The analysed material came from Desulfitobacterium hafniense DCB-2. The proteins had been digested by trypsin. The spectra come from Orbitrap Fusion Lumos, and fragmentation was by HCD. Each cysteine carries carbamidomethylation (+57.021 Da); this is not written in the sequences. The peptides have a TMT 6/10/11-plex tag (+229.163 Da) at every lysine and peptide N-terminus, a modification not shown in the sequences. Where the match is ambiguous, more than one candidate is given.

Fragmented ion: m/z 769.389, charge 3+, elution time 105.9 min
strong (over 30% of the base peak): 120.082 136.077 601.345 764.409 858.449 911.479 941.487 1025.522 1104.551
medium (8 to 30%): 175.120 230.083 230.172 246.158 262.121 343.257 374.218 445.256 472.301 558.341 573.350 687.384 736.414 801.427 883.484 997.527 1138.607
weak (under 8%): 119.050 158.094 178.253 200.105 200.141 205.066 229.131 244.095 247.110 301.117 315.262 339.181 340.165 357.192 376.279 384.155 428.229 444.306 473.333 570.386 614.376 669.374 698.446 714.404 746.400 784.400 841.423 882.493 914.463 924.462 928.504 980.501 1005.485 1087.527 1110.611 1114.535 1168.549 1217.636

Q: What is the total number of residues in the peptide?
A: 17 residues long.

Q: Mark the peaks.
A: 120.08 = imm F | 136.08 = imm Y | 158.09 = y1-NH3 | 175.12 = y1 | 200.11 = int AQ | 205.07 = int M(ox)G | 229.13 = y2-NH3 | 230.17 = whole tag | 244.10 = int NE | 246.16 = y2 | 262.12 = int FN | 301.12 = int GNE | 315.26 = a1 | 343.26 = b1 | 357.19 = y3-NH3 | 374.22 = y3 | 428.23 = y4-NH3 | 444.31 = a2 | 445.26 = y4 | 472.30 = b2 | 558.34 = y5 | 573.35 = a3 | 601.35 = b3 | 669.37 = y6-H2O | 687.38 = y6 | 736.41 = a4 | 746.40 = b4-H2O | 764.41 = b4 | 784.40 = y7-NH3 | 801.43 = y7 | 841.42 = y8-NH3 | 858.45 = y8 | 883.48 = a5 | 911.48 = b5 | 941.49 = y9-CH4SO | 997.53 = a6 | 1005.49 = y9 | 1025.52 = b6 | 1104.55 = y10-CH4SO | 1110.61 = a7 | 1138.61 = b7 | 1168.55 = y10 | 1217.64 = y11-CH4SO

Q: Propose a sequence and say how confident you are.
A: LEEYFNIYM(ox)GNEIAQAR
Estimated probability: 99%